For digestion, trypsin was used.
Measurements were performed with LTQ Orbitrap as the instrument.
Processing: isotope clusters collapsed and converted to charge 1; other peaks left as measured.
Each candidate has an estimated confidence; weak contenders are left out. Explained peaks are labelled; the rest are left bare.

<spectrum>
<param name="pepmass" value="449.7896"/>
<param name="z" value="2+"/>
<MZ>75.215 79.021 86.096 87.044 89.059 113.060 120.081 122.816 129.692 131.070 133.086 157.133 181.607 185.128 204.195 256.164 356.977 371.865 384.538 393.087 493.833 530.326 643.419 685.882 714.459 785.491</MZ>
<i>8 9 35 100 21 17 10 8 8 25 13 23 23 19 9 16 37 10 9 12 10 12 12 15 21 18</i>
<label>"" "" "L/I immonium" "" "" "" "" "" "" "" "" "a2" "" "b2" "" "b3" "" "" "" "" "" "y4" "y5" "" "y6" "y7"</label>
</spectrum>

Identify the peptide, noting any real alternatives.
LAALIELR - 98%

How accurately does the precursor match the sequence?
The calculated m/z is 449.7897, so the error is -0.1 ppm.

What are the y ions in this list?
y4, y5, y6 and y7.

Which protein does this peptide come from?
Flagellar hook-associated protein 1 (flgK, Q73K70), residues 282 to 289.

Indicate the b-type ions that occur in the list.
b2 and b3.